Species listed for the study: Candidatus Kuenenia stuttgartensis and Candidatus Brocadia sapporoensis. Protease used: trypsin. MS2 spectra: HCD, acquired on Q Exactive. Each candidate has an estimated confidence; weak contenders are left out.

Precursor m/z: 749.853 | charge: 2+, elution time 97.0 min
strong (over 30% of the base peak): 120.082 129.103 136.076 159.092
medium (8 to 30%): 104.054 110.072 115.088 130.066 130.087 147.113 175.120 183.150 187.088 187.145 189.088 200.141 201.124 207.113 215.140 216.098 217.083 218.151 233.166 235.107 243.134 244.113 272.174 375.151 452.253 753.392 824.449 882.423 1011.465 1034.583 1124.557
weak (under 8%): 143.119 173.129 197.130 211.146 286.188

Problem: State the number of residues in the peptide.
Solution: Peptide length = 13 residues.

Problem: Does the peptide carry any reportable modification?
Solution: No modification to report.

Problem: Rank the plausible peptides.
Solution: MGWLEEATESFAK - very strong

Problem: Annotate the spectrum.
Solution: 159.092 Imm-W | 120.082 Imm-F | 129.103 y1-H2O | 217.083 internal-ES | 375.151 b3 | 201.124 y2-NH3 | 1011.465 y9 | 147.113 y1 | 215.140 internal-LE-CO | 130.087 y1-NH3 | 207.113 internal-SF-CO | 189.088 internal-ES-CO | 882.423 y8 | 104.054 Imm-M | 200.141 y2-H2O | 1124.557 y10 | 452.253 y4 | 243.134 internal-LE | 235.107 internal-SF | 218.151 y2

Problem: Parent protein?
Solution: Uncharacterized protein (KSMBR1_0730, Q1Q2C4, Kuenenia stuttgartiensis), residues 383 to 395; the same sequence is also encoded elsewhere (other genes: 1).

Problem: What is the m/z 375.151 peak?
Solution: The identity of the m/z 375.151 peak is b3: the first 3 residues (MGW), charge 1+.

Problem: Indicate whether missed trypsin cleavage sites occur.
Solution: Missed cleavages: none.